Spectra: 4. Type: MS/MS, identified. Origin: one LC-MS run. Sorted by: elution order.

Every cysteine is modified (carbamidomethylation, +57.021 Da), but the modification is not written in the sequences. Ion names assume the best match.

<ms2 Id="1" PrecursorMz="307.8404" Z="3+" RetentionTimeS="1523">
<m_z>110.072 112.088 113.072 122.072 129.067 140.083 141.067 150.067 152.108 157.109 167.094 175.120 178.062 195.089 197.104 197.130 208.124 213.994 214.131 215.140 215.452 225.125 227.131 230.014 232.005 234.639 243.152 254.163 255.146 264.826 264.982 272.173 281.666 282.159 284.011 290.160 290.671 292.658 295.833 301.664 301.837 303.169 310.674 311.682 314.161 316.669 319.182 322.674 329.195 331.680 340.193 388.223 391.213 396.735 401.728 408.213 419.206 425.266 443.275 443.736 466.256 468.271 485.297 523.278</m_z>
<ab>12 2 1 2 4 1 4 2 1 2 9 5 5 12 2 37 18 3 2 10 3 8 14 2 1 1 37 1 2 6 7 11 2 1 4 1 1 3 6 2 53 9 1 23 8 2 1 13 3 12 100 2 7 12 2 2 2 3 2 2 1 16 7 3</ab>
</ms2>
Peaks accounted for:
175.120 → y1 +R
272.173 → y2 +P
485.297 → y4 +GR
243.152 → y4++
311.682 → y5++ +H
208.124 → y5+++
340.193 → y6++ +G
227.131 → y6+++
396.735 → y7++ +L
264.826 → y7+++
157.109 → y1-H2O
254.163 → y2-H2O
255.146 → y2-NH3
468.271 → y4-NH3
234.639 → y4-NH3++
303.169 → y5-NH3++
331.680 → y6-NH3++
388.223 → y7-NH3++
225.125 → b2-H2O
419.206 → b4-H2O
316.669 → b6-H2O++
215.140 → a2
301.837 → precursor-H2O+++
167.094 → int. GH-CO
195.089 → int. GH
214.131 → int. GR
408.213 → int. GHGR
110.072 → imm H
112.088 → imm R-NH3
Candidates, best first:
1. ELGHGRPR, 99%
PTMs: none
Monoisotopic mass: 920.4940 Da
Protein match: Protein KRBA1 (KRBA1, A5PL33)
Protein's organism: Homo sapiens
Residues whose order the peaks leave open: G5-R6

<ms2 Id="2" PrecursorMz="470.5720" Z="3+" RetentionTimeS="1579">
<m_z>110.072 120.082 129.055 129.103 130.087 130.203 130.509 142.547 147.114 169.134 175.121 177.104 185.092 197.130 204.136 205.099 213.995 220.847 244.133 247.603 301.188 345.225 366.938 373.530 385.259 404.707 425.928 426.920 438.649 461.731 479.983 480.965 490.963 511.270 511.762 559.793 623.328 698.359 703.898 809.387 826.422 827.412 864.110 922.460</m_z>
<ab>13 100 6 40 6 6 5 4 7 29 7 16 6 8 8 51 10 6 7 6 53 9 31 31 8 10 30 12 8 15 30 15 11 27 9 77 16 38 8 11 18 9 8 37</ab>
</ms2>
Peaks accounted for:
147.114 → y1 +K
204.136 → y2 +G
301.188 → y3 +P
623.328 → y6 +GQH
922.460 → y9 +GNQ
461.731 → y9++
511.270 → y10++ +V
559.793 → y11++ +P
373.530 → y11+++
205.099 → b2 +FG
129.103 → y1-H2O
130.087 → y1-NH3
177.104 → a2
169.134 → int. PV-CO
185.092 → int. SP
197.130 → int. PV
110.072 → imm H
120.082 → imm F
Candidates, best first:
1. FGSPVGNQGQHPGK, 99%
PTMs: none
Monoisotopic mass: 1408.6848 Da
Protein match: Protein KRBA1 (KRBA1, A5PL33)
Protein's organism: Homo sapiens
Residues whose order the peaks leave open: F1-G2, G6-Q8, G9-H11

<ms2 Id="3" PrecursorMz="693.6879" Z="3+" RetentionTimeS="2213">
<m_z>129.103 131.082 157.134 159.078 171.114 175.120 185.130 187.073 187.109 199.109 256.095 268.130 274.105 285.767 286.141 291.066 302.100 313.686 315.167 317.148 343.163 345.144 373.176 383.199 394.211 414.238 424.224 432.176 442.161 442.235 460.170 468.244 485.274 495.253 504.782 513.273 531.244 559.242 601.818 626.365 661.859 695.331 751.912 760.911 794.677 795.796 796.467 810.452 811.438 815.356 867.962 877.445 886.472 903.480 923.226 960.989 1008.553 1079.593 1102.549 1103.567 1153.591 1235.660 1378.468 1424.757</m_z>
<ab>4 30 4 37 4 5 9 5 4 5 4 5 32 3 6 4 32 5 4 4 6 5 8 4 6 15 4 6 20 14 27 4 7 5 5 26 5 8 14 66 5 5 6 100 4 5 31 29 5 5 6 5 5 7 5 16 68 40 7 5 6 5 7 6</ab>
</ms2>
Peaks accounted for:
626.365 → y5
313.686 → y5++
796.467 → y7 +GI
1008.553 → y9 +PD
504.782 → y9++
1079.593 → y10 +A
1235.660 → y12 +GV
661.859 → y13++ +S
760.911 → y15++ +PT
810.452 → y16++ +V
867.962 → y17++ +D
903.480 → y18++ +A
960.989 → y19++ +D
159.078 → b2 +SA
274.105 → b3 +D
345.144 → b4 +A
460.170 → b5 +D
559.242 → b6 +V
129.103 → y1-H2O
751.912 → y15-H2O++
256.095 → b3-H2O
442.161 → b5-H2O
131.082 → a2
317.148 → a4
432.176 → a5
531.244 → a6
171.114 → int. VA
187.073 → int. AD
199.109 → int. PT
286.141 → int. ADV
302.100 → int. DAD
315.167 → int. SGVA
343.163 → int. PTSG
442.235 → int. PTSGV
513.273 → int. PTSGVA
Candidates, best first:
1. SADADVPTSGVAPDGIPERPK, 99%
PTMs: none
Monoisotopic mass: 2078.0280 Da
Protein match: Protein KRBA1 (KRBA1, A5PL33)
Protein's organism: Homo sapiens
Residues whose order the peaks leave open: S1-A2, P7-T8, G10-V11, P13-D14, G15-I16, P17-K21

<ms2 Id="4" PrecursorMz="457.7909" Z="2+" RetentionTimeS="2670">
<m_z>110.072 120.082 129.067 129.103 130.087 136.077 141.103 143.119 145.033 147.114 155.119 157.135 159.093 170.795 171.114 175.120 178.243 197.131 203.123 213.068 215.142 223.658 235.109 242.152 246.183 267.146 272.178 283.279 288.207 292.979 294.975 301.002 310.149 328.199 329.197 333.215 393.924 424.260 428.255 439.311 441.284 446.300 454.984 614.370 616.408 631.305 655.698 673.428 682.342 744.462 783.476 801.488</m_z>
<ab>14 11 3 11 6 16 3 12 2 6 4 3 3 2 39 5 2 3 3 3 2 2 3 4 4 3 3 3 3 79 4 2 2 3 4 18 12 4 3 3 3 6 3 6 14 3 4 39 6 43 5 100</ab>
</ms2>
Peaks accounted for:
147.114 → y1 +K
246.183 → y2 +V
333.215 → y3 +S
446.300 → y4 +L
616.408 → y6 +GL
673.428 → y7 +G
744.462 → y8 +A
801.488 → y9 +G
171.114 → b2 +LG
242.152 → b3 +A
129.103 → y1-H2O
130.087 → y1-NH3
783.476 → y9-H2O
143.119 → a2
129.067 → int. GA
Candidates, best first:
1. LGAGGLLSVK, 99%
PTMs: none
Monoisotopic mass: 913.5597 Da
Protein match: Protein KRBA1 (KRBA1, A5PL33)
Protein's organism: Homo sapiens
Residues whose order the peaks leave open: G5-L6

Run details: Species: Homo sapiens. Fragmentation method: HCD.